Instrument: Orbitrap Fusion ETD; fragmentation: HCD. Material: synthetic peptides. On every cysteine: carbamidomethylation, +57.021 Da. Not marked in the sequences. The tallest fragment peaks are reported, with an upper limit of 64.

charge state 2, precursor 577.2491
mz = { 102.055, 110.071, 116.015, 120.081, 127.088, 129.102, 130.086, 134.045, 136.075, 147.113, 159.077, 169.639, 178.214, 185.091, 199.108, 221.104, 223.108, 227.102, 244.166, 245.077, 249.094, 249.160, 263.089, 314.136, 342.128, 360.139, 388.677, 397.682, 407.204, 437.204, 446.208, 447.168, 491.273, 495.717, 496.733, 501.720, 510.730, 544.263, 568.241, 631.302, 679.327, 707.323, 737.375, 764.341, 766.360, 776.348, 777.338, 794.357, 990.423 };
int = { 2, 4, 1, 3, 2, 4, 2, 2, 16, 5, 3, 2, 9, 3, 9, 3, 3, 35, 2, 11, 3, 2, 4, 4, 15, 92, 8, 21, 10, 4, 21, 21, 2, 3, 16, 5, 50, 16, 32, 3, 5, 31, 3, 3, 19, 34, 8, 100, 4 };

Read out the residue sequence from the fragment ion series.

The neutral mass of the precursor (m/z 577.2491, 2+) is 1152.484 Da.

Reading from the C-terminal end, the y series starts at water plus a proton (19.018):
y1 134.045: +115.027 = D
y2 263.089: +129.044 = E
y3 360.139: +97.050 = P
y4 447.168: +87.029 = S
y ion 990.423: +543.255 = unidentified residues
Taking the last y ion from MH+ leaves 163.07 = Y

b series read N-terminus first; origin at a proton (1.007):
b ion 407.204: +406.197 = unidentified residues
b ion 544.263: +137.059 = H
b ion 707.323: +163.060 = Y
b ion 794.357: +87.034 = S
Interval from the last b ion to the full peptide (MH+ less H2O): 341.12 = unidentified residues

Across the two ladders, b 407.204 to the complement of y 990.423: 243.13 = a mass that would fit D + K, or R + S

That gives Y[243.13 Da]HYSPED; these steps do not settle the rest.

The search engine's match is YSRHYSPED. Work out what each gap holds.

SR accounts for the 243.13 gap (calc. 243.133).
Peptide mass: 1152.484 Da (calculated).

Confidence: 0.99
Marked peaks:
immonium E: 102.055
immonium H: 110.071
y1: 134.045
immonium Y: 136.075
internal SP: 185.091
internal PE-CO: 199.108
a2: 223.108
internal PE: 227.102
y2-H2O: 245.077
y2: 263.089
internal SPE: 314.136
y3-H2O: 342.128
y3: 360.139
b6-H2O 2+: 388.677
b6 2+: 397.682
b3: 407.204
b7-H2O 2+: 437.204
b7 2+: 446.208
y4: 447.168
y8 2+: 495.717
b8-H2O 2+: 501.720
b8 2+: 510.730
b4: 544.263
prec-H2O 2+: 568.241
a5: 679.327
b5: 707.323
a6: 766.360
b6-H2O: 776.348
b6-NH3: 777.338
b6: 794.357
y8: 990.423